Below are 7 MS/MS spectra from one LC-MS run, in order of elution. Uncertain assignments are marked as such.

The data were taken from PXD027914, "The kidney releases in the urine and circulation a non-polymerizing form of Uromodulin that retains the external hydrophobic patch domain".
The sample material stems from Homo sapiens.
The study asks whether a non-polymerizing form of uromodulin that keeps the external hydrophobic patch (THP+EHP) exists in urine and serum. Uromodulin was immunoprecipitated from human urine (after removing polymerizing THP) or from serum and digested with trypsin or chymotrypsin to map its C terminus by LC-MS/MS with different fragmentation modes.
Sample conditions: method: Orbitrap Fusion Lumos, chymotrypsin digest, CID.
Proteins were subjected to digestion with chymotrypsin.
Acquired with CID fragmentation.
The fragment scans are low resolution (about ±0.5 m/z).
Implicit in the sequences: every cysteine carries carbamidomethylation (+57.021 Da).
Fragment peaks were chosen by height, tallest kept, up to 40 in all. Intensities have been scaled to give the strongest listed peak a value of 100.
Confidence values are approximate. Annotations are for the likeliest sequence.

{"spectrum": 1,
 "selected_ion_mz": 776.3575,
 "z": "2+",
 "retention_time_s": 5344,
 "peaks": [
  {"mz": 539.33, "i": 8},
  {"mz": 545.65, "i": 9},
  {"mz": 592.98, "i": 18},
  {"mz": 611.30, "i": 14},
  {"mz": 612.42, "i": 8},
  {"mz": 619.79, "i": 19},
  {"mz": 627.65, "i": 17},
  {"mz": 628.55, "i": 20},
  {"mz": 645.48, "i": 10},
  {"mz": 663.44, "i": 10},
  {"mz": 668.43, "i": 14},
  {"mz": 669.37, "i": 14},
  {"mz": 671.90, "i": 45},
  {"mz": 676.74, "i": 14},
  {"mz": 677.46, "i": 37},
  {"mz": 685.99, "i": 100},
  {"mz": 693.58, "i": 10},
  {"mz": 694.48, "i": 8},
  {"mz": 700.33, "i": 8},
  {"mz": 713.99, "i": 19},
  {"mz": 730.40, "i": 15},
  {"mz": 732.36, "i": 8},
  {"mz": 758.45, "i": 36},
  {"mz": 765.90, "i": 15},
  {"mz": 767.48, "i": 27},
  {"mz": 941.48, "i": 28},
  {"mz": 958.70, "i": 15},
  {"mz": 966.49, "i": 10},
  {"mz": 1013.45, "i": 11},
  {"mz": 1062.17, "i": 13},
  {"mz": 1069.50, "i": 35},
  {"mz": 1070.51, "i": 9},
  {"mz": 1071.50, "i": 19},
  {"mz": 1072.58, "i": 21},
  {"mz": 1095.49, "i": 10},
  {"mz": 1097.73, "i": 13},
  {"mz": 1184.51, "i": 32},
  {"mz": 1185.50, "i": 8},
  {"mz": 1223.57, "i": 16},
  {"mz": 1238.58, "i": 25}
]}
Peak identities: {"611.30": "y4", "685.99": "b11^2", "700.33": "b6", "767.48": "parent-18^2", "941.48": "b8", "966.49": "y7", "1069.50": "b9", "1070.51": "b9+i", "1095.49": "y8", "1184.51": "b10", "1185.50": "b10+i"}
Peptide: NNDLENKIQDWY
Probability: 0.99
Close rivals: nothing close
Matched intensity: 37%
Backbone bonds with an ion: 7 of 11
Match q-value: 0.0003
Protein's organism: Homo sapiens

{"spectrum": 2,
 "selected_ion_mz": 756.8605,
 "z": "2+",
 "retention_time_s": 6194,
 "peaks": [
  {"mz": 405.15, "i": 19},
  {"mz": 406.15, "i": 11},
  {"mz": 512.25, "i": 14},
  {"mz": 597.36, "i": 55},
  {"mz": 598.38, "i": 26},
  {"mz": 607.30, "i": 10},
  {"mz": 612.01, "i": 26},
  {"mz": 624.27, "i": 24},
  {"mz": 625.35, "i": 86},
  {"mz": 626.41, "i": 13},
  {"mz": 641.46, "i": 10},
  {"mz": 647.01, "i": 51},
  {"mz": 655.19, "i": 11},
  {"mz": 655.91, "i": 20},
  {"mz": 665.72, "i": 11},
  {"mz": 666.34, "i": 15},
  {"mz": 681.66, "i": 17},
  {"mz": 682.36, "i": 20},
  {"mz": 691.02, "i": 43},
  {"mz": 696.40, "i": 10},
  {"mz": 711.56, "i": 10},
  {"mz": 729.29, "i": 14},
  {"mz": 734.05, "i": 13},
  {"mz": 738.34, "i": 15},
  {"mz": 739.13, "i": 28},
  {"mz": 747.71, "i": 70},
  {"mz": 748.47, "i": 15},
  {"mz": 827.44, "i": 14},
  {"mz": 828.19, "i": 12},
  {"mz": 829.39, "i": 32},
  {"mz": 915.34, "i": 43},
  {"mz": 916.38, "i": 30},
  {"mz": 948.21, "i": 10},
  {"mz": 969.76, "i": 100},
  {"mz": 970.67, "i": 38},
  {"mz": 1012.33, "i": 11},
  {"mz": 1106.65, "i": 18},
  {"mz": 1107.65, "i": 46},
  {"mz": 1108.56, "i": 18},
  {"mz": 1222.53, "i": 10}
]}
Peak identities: {"597.36": "y6", "598.38": "y6+i", "612.01": "b10^2", "691.02": "b12^2", "729.29": "b6", "747.71": "parent-18^2", "915.34": "b7", "916.38": "b7+i", "1012.33": "b8", "1222.53": "b10"}
Peptide: CHGQVM[+15.9949]WPPLSAL picked at isotope +1
Probability: 0.98
Close rivals: nothing close
Matched intensity: 32%
Backbone bonds with an ion: 5 of 12
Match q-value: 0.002
Protein's organism: Homo sapiens

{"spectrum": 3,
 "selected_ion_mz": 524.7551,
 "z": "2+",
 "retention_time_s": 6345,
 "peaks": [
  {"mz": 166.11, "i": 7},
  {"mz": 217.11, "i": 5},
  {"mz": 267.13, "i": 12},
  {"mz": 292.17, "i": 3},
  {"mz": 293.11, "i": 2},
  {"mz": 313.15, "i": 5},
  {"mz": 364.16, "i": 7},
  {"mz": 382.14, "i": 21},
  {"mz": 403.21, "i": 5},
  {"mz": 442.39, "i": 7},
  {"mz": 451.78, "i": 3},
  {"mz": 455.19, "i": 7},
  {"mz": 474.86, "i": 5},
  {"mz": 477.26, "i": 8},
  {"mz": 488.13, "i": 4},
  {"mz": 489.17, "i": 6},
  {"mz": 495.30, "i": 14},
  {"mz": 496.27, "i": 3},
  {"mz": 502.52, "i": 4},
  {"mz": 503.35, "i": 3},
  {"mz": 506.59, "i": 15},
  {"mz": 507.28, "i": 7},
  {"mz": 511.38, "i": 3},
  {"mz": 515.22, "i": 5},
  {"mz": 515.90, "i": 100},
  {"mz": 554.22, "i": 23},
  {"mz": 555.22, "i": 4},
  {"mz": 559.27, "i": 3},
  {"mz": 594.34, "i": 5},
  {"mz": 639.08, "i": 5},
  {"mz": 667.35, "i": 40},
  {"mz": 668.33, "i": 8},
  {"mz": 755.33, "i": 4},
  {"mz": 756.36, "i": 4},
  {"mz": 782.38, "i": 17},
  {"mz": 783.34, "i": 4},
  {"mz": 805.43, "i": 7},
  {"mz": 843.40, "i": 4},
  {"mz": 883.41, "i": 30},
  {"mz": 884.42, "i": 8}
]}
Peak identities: {"166.11": "y1", "267.13": "y2", "364.16": "y3-18", "382.14": "y3", "455.19": "b4", "477.26": "y4-18", "495.30": "y4", "496.27": "y4+i", "515.90": "parent-18^2", "554.22": "b5", "555.22": "b5+i", "594.34": "y5", "667.35": "b6", "668.33": "b6+i", "782.38": "b7", "783.34": "b7+i", "883.41": "b8", "884.42": "b8+i"}
Peptide: MPPEVLDTF
Probability: 0.99
Close rivals: nothing close
Matched intensity: 75%
Backbone bonds with an ion: 5 of 8
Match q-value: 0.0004
Protein's organism: Homo sapiens

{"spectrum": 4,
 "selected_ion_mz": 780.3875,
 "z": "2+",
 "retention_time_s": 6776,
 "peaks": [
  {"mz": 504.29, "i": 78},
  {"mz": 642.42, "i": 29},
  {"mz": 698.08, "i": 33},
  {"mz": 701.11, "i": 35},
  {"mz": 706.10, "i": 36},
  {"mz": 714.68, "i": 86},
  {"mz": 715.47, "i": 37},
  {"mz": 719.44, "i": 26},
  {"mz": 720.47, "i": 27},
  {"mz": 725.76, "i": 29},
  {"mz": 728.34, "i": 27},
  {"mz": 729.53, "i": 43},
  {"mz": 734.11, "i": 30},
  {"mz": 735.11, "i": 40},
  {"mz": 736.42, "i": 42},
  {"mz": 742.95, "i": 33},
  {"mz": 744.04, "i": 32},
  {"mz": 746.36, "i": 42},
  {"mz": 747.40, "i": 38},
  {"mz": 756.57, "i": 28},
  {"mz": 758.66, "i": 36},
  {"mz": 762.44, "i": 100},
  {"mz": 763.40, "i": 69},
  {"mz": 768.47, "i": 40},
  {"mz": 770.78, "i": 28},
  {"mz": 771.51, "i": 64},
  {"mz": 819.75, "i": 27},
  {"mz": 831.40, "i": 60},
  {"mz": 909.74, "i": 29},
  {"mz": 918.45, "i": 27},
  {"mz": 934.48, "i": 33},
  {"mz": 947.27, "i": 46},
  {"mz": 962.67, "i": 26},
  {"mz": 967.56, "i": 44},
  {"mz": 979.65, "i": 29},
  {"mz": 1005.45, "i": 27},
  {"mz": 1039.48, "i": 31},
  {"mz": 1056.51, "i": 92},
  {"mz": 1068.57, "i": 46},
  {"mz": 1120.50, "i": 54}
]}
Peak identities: {"504.29": "y4", "642.42": "b6", "728.34": "a7", "756.57": "b7", "771.51": "parent-18^2", "918.45": "y8", "1005.45": "y9", "1056.51": "b10", "1120.50": "y10"}
Peptide: INIVDSNDNAPQFL
Probability: 0.90
Close rivals: nothing close
Matched intensity: 25%
Backbone bonds with an ion: 5 of 13
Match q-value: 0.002
Protein's organism: Homo sapiens

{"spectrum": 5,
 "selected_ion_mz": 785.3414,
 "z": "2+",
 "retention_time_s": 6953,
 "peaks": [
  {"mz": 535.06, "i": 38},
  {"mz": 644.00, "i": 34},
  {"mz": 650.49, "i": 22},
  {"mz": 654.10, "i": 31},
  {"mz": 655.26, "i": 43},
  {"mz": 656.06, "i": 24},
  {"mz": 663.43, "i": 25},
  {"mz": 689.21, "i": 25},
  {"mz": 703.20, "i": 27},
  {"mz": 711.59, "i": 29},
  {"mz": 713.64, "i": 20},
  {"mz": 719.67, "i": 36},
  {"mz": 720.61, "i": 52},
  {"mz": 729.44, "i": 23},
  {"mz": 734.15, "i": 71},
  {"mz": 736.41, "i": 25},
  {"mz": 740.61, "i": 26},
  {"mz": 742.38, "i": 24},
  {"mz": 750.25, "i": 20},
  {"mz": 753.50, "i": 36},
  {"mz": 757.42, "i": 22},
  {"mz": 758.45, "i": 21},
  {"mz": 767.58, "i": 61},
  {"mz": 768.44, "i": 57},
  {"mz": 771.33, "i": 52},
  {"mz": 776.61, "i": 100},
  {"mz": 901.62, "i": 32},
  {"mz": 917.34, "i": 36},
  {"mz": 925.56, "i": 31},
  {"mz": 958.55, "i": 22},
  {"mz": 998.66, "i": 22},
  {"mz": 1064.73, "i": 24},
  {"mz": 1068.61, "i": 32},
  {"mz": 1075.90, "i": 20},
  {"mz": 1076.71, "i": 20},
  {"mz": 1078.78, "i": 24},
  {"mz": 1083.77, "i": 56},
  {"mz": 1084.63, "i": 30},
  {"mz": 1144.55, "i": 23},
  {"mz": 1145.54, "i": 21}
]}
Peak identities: -
Peptide: unknown

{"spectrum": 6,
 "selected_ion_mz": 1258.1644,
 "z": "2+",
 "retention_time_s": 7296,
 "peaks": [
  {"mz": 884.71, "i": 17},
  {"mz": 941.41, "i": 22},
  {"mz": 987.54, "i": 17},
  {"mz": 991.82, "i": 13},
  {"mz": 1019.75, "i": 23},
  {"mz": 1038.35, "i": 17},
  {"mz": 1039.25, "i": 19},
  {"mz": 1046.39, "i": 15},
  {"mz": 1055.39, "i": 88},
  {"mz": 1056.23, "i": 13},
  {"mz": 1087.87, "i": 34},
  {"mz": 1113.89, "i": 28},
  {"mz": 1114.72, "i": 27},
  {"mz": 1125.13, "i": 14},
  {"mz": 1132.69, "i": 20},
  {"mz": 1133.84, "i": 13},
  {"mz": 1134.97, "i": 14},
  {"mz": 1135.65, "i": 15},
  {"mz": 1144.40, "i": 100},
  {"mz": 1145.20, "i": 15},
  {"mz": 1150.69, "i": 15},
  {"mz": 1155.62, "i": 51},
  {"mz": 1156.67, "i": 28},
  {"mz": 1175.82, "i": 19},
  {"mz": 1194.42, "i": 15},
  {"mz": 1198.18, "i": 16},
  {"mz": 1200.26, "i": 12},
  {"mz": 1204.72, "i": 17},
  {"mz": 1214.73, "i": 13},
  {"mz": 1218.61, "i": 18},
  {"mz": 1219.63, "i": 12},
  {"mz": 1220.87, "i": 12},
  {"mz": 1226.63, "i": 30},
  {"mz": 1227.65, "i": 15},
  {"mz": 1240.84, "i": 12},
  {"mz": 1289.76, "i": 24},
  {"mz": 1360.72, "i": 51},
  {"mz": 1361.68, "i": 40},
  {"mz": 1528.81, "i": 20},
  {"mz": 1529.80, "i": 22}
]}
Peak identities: {"987.54": "y10", "1019.75": "b21^2", "1039.25": "y22^2", "1055.39": "b22^2", "1087.87": "y23^2", "1144.40": "y24^2", "1155.62": "y12", "1156.67": "y12+i", "1175.82": "b25^2", "1218.61": "b12", "1219.63": "b12+i", "1226.63": "y13", "1227.65": "y13+i", "1289.76": "b13", "1360.72": "b14", "1361.68": "b14+i", "1528.81": "b16", "1529.80": "b16+i"}
Peptide: IDLPGLGHSKEAAAPAPIGELAPGSF
Probability: 0.90
Close rivals: nothing close
Matched intensity: 63%
Backbone bonds with an ion: 10 of 25
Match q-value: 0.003
Protein's organism: Homo sapiens

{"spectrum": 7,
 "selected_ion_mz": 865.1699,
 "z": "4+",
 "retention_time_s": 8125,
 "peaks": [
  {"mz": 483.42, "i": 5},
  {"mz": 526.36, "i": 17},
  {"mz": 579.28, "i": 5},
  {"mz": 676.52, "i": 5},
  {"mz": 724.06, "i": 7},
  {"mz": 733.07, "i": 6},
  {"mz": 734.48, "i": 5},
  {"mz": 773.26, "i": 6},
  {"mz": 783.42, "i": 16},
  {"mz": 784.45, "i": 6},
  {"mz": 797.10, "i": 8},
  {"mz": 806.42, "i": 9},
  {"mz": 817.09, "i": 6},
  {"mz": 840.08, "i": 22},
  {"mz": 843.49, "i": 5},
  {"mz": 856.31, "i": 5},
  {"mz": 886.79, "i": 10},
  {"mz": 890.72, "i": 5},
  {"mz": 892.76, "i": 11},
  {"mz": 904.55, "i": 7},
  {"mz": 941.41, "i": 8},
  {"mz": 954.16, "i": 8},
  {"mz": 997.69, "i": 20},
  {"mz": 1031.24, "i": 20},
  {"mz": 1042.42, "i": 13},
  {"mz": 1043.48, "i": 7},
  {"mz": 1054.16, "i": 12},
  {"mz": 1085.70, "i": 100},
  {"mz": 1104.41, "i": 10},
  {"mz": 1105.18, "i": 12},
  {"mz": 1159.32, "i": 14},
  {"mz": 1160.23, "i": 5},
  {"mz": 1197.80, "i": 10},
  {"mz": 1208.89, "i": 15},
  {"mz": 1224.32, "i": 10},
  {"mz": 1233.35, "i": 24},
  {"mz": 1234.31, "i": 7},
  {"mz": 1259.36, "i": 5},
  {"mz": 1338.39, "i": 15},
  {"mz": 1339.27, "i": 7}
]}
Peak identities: {"483.42": "y3", "676.52": "b13^2", "733.07": "b14^2", "773.26": "b22^3", "783.42": "y6", "806.42": "b23^3", "817.09": "b16-18^2", "840.08": "y15^2 or b24^3", "890.72": "b17^2", "904.55": "y16^2", "941.41": "y8", "954.16": "y17^2", "997.69": "y18^2", "1031.24": "b30^3", "1042.42": "y9", "1043.48": "y9+i", "1054.16": "y19^2", "1104.41": "y20^2", "1159.32": "b22^2", "1208.89": "b23^2", "1259.36": "b24^2", "1338.39": "b26^2"}
Peptide: VRDLQGN[+0.9840]PIANATISVEGIDHDVTSAKDGDYW
Probability: 0.50
Close rivals: VRDLQGNPIAN[+0.9840]ATISVEGIDHDVTSAKDGDYW (confidence 0.25); VRDLQ[+0.9840]GNPIANATISVEGIDHDVTSAKDGDYW (confidence 0.05); another sequence or form (confidence 0.20)
These differ only in where the modification sits.
Protein's organism: Homo sapiens